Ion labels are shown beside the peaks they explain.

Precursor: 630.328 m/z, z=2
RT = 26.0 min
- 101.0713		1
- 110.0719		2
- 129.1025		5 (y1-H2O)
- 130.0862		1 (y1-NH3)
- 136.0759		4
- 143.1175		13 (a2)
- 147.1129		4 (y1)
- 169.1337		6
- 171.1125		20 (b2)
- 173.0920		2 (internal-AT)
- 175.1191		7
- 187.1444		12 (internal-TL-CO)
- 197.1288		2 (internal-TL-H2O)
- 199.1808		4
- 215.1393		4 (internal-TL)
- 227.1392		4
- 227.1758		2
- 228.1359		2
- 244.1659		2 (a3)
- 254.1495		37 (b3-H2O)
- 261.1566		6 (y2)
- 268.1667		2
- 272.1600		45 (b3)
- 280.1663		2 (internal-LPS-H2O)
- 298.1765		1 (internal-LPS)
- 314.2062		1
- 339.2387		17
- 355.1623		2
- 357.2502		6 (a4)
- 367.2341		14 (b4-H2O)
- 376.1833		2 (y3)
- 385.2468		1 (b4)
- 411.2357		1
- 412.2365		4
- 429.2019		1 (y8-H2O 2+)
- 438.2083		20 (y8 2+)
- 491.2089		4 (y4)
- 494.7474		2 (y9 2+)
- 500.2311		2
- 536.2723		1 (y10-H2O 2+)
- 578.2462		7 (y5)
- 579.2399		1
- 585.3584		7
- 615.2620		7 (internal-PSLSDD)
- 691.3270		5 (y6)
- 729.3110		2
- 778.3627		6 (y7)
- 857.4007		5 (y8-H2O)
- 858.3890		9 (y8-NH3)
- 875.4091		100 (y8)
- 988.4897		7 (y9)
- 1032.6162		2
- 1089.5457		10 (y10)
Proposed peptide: VATLPSLSDDNK - 99%
Calculated monoisotopic mass: 1258.6405 Da
Explained intensity: 83%
Source protein: Na(+)/K(+)-exchanging ATPase (NEZAVI_LOCUS4218, A0A9P0H178)
Residues: 22-33
Precursor neutral mass: 1258.641 Da
Order not shown by the fragments: V1-A2

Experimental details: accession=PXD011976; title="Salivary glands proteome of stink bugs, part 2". The sample was obtained from Nezara viridula. Conditions of this sample: material: salivary glands; sex and stage: mature female; extract: soluble protein extract, trypsin digest. The sample was digested using trypsin. The instrument in this experiment was Q Exactive Plus.